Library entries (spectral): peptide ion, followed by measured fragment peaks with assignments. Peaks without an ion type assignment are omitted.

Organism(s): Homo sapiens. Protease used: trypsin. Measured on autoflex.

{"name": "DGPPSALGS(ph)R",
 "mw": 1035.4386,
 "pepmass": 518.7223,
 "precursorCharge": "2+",
 "peak_mz": [270.105,301.160,335.184,383.713,384.172,399.140,414.246,432.702,485.281,507.214,512.222,525.228,572.312,583.254,638.311,669.364,670.290,749.329,766.420,767.341,864.386],
 "intensity": [4.8,6.7,5.2,50.3,2.6,5.8,12.3,13.5,10.1,4.5,10.4,6.6,27.7,11.0,6.6,100.0,17.0,6.4,5.8,60.7,3.9],
 "ann": ["b3","y3-H3PO4","y7-H3PO4²⁺","y8-H3PO4²⁺","y7²⁺","y3","y4-H3PO4","y8²⁺","y5-H3PO4","b6-H2O","y4","b6","y6-H3PO4","y5","b7","y7-H3PO4","y6","y7-H2O","y8-H3PO4","y7","y8"]}
Confidence: 0.99

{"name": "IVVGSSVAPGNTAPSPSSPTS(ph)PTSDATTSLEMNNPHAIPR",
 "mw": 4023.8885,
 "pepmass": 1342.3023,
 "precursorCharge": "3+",
 "peak_mz": [213.162,272.170,369.249,438.269,441.210,525.299,543.315,589.789,624.369,642.382,685.420,689.850,690.353,690.402,695.406,713.415,790.895,826.409,918.474,927.443,981.531,1026.486,1049.528,1082.581,1109.989,1153.615,1178.571,1209.036,1344.600,1345.093,1436.637,1656.746],
 "intensity": [5.4,7.3,7.3,8.0,6.8,25.5,29.7,10.5,56.1,35.6,9.6,5.1,6.7,19.4,20.1,100.0,8.0,8.1,5.8,9.0,6.2,8.2,11.0,8.1,6.9,17.2,7.0,8.6,7.0,13.5,11.5,28.2],
 "ann": ["b2","y2","b4","b5-H2O","internal PGNTA","b6-H2O","b6","y10²⁺","b7-H2O","b7","a8","y12²⁺","y12²⁺ M+1","y6","b8-H2O","b8","y14²⁺","y15²⁺","y8","y17²⁺","b11","y19²⁺","y9","b12","y20²⁺","b13","y10","y22²⁺","y25²⁺","y25²⁺ M+1","y27²⁺","y32²⁺"]}
Confidence: 0.90

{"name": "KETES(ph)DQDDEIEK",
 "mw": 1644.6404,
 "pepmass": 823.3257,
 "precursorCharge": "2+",
 "peak_mz": [488.228,518.274,633.307,645.770,741.258,750.781,770.259,774.338,800.338,814.311,814.819,876.385,898.317,1257.402],
 "intensity": [3.6,8.3,10.2,4.5,3.3,4.4,6.2,100.0,3.8,8.6,13.8,3.3,3.7,5.8],
 "ann": ["b4","y4","y5","y11-H3PO4²⁺","b12-H2O²⁺","y12-NH3²⁺","b6","precursor-H3PO4²⁺","b7-H3PO4","precursor-H2O²⁺","precursor-NH3²⁺","y7","b7","b10"]}
Confidence: 0.95